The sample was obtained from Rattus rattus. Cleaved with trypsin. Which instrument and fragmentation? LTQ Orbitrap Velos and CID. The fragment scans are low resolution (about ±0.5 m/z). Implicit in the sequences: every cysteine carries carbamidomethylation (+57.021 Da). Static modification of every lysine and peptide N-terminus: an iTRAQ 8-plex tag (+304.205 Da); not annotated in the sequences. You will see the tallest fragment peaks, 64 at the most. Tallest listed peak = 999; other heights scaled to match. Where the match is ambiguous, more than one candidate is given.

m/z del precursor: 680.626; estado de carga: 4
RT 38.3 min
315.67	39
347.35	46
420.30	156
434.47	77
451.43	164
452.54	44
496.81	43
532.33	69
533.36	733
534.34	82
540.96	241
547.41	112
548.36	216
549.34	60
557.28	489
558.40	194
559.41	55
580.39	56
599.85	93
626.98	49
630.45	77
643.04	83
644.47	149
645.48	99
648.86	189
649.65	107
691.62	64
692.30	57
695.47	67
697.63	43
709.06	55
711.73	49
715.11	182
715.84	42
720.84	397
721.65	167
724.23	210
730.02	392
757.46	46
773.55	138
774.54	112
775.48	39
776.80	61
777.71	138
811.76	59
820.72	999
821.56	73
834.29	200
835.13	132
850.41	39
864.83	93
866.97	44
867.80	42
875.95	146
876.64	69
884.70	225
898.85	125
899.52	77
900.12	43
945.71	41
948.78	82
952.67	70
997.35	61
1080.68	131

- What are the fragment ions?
  451.43 [y1], 452.54 [y1 iso1], 533.36 [b2], 534.34 [b2 iso1], 580.39 [y2], 630.45 [b3], 695.47 [y3], 724.23 [b10²⁺], 730.02 [y17³⁺], 820.72 [y12²⁺], 864.83 [b13²⁺], 884.70 [y13²⁺], 948.78 [y14²⁺ or b15²⁺], 952.67 [b6], 997.35 [y15²⁺], 1080.68 [b7]

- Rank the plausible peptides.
  EVPPPQQPLRPPSPAEDEK
Confidence in the match: high, 99%

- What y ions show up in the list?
  y1, y2, y3, y12, y13, y15 and y17.

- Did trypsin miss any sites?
  Missed cleavages: none.

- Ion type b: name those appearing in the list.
  b2, b3, b6, b7, b10 and b13.

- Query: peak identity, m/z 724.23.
  mz=724.23; ion=b10²⁺; description=the first 10 residues (EVPPPQQPLR), charge 2+